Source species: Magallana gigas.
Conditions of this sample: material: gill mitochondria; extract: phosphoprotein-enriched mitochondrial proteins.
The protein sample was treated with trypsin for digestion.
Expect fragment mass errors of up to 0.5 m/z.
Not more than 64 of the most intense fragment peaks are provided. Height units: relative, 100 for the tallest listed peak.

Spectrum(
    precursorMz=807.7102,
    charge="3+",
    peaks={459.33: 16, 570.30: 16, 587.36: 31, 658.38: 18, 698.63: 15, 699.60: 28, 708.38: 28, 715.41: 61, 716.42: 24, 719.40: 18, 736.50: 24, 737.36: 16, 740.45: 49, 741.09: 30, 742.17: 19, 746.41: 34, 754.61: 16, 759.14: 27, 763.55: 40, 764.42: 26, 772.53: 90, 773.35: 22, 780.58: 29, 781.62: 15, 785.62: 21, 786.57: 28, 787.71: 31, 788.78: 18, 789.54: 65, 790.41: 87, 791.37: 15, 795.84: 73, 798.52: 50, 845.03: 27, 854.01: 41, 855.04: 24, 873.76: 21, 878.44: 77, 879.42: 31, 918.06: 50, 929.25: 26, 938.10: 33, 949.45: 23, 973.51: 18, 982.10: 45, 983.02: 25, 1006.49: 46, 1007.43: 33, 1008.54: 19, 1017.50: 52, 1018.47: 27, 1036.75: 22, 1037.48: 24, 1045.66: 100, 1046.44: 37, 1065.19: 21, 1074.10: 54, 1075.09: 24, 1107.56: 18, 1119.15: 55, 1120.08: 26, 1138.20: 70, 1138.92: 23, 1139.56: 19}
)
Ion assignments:
* 459.33 = y_4
* 570.30 = y_5-NH3
* 587.36 = y_5
* 708.38 = b_13^2+
* 715.41 = y_6
* 716.42 = y_6 iso1
* 746.41 = y_20^3+
* 772.53 = b_15^2+
* 845.03 = b_16-H2O^2+
* 854.01 = b_16^2+
* 878.44 = y_7
* 879.42 = y_7 iso1
* 918.06 = b_17^2+
* 938.10 = y_17^2+
* 949.45 = y_8
* 982.10 = b_18^2+
* 1006.49 = y_9
* 1007.43 = y_9 iso1
* 1017.50 = b_19^2+
* 1045.66 = y_19^2+
* 1074.10 = b_20^2+
* 1107.56 = y_10
* 1119.15 = y_20^2+
* 1138.20 = b_21^2+
Peptide: ALM(ox)SQQNGHSDETGAYQQALQK
Confidence: 99%
Modifications: oxidation on M3
Elemental formula: C99H157N31O38S
Theoretical neutral mass: 2420.1027 Da
Explained intensity: 48%
Backbone bonds with an ion: 13 of 21
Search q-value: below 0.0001
Source protein: Mitochondrial import receptor subunit TOM70 (CGI_10009693, K1R9P5)
Position in protein: 252-273
Organism: Magallana gigas
Precursor neutral mass: 2420.109 Da
Residues whose order the peaks leave open: A1-L2, S4-Q5, Q6-E12